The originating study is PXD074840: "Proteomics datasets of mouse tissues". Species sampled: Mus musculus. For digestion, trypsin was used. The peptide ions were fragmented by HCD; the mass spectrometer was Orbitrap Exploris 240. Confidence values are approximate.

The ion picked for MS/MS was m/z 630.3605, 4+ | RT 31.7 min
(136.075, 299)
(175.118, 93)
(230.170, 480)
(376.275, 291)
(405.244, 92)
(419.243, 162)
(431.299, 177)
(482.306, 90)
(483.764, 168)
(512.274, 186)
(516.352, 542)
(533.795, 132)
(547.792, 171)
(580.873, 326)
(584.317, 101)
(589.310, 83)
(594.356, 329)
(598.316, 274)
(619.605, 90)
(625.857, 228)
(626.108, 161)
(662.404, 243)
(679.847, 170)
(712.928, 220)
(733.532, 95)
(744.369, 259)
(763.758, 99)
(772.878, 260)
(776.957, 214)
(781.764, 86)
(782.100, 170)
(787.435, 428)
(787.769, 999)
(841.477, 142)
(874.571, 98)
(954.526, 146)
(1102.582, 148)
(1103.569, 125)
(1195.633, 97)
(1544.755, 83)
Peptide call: [+229.1629]-RPQPEEGATYEGIQK[+229.1629]K[+229.1629] (0.99)
Chemical formula: C103[13C]12H187N26[15N]3O33; Calculated monoisotopic mass: 2517.4160 Da; Explained intensity: 68%; Bond coverage: 12 of 15; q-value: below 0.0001; Protein match: Cytosolic 10-formyltetrahydrofolate dehydrogenase (Aldh1l1, Q8R0Y6); Precursor neutral mass: 2517.413 Da; Residues whose order the peaks leave open: R1-Q3, P4-E5
Matched peaks:
516.352 → y5(2+)
230.170 → cleaved tag
594.356 → b3-NH3
580.873 → y6(2+)
136.075 → immonium Y
376.275 → y1
598.316 → b9(2+)
772.878 → b12(2+)
744.369 → b11(2+)
662.404 → y7(2+)
625.857 → p-H2O(4+)
712.928 → y8(2+)
776.957 → y10(2+)
512.274 → b7(2+)
431.299 → y3(2+)
547.792 → b8(2+)
679.847 → b10(2+)
483.764 → b6(2+)
419.243 → b5(2+)
626.108 → p-NH3(4+)
954.526 → y13(2+)
841.477 → y11(2+)
1195.633 → b9
733.532 → y2
1544.755 → b12
589.310 → b9-H2O(2+)